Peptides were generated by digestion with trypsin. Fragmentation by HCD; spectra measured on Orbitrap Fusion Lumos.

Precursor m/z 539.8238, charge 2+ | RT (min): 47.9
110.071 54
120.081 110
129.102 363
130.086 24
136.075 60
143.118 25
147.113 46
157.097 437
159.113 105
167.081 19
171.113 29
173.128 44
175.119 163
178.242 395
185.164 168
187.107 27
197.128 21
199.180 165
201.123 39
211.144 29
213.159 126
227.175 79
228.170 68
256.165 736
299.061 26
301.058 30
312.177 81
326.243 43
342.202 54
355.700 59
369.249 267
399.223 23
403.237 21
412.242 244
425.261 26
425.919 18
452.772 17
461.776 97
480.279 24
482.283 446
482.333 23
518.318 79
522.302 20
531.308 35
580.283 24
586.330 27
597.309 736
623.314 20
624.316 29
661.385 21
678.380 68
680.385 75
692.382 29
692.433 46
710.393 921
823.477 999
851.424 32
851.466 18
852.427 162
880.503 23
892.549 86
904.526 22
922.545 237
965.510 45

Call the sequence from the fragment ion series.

Converting the precursor at m/z 539.8238 (2+) to neutral mass gives 1077.633 Da.

Reading the y ions from the C-terminus, with water plus a proton (19.018) as the start:
y1 175.119: +156.101 = R
y2 312.177: +137.058 = H
y3 425.261: +113.084 = L/I
y4 482.283: +57.022 = G
y5 597.309: +115.026 = D
y6 710.393: +113.084 = L/I
y7 823.477: +113.084 = L/I
y8 922.545: +99.068 = V
Between the last y ion and the whole peptide (MH+): 156.10 = perhaps R, or G + V (order unknown)

b-ion series, N-terminus onward, starting at 1.007 (a proton):
b ion 157.097: +156.090 = perhaps R, or G + V (order unknown)
b ion 256.165: +99.068 = V
b ion 369.249: +113.084 = L/I
b ion 482.333: +113.084 = L/I
b ion 904.526: +422.193 = a stretch that the mass alone does not identify
Last b ion to whole peptide (MH+, less water): 156.10 = R

Sequence with mass gaps: (156.090 Da)VLLDGLHR. I and L are not distinguished.

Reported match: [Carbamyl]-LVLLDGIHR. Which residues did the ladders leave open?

[Carbamyl]-L weighs 156.090, for the gap of 156.090.
The peptide's calculated mass is 1077.629 Da.

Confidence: highly likely
Identified fragments:
823.48: y_7
710.39: y_6
256.17: b_2
597.31: y_5
482.28: y_4
157.10: b_1
129.10: a_1
369.25: b_3
412.24: y_7++
922.55: y_8
185.16: internal VL-CO
199.18: internal LL-CO
175.12: y_1
213.16: internal VL
461.78: y_8++
312.18: y_2
227.18: internal LL
228.17: a_2
355.70: y_6++
342.20: internal LLD
110.07: immonium H
326.24: internal VLL
531.31: precursor-NH3++
171.11: internal GI
692.38: y_6-H2O
425.26: y_3
143.12: internal GI-CO
580.28: y_5-NH3
399.22: internal LLDG
482.33: b_4
904.53: b_8
403.24: y_7-H2O++